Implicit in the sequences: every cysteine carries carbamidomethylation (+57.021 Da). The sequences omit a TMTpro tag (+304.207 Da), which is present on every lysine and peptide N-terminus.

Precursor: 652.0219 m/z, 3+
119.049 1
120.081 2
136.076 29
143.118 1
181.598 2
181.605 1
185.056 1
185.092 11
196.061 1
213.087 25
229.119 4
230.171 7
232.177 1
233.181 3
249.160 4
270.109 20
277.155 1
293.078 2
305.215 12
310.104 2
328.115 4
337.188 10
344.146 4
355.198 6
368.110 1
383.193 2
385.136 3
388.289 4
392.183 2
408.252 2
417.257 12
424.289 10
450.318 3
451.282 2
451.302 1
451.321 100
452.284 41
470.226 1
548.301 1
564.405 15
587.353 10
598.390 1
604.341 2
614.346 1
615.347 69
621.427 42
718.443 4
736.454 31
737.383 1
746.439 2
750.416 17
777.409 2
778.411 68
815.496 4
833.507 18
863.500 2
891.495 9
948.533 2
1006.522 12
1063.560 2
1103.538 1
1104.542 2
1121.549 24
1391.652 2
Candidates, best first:
  FYYIDDPDGLK | 99%
PTMs: only the fixed ones
Theoretical neutral mass: 1953.0381 Da
Backbone bonds with an ion: 10 of 10
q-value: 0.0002
From protein: Complement C3 (C3, Q2UVX4)
Protein's organism: Bos taurus
Precursor neutral mass: 1953.044 Da
Order taken from the database: none
Fragment assignments: 120.081 = Imm-F; 136.076 = Imm-Y; 185.092 = internal DP-28; 213.087 = internal DP; 229.119 = internal ID; 249.160 = internal YI-28; 270.109 = internal PDG; 277.155 = internal YI; 305.215 = intact tag; 328.115 = internal DDP; 344.146 = internal IDD; 383.193 = internal PDGL; 385.136 = internal DPDG; 392.183 = internal YID; 408.252 = y5-18(2+); 417.257 = y5(2+); 424.289 = a1; 451.321 = y1; 452.284 = b1; 564.405 = y2; 587.353 = a2; 615.347 = b2; 621.427 = y3; 718.443 = y4-18; 736.454 = y4; 750.416 = a3; 778.411 = b3; 815.496 = y5-18; 833.507 = y5; 863.500 = a4; 891.495 = b4; 948.533 = y6; 1006.522 = b5; 1063.560 = y7; 1103.538 = b6-18; 1104.542 = b6-18 M+1; 1121.549 = b6

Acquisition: Derived from Mus musculus. Reduction, alkylation, SP3 cleanup, trypsin/Lys-C digestion, TMTpro-16plex labelling, pooling, basic pH reverse-phase fractionation (24 fractions, 12 analysed), stage-tip desalting, LC-MS/MS on Orbitrap Eclipse. Sample conditions: multiplex: pooled TMTpro-16plex channels of mixed experimental conditions. Digest: trypsin. Instrument: Orbitrap Eclipse; fragmentation: HCD.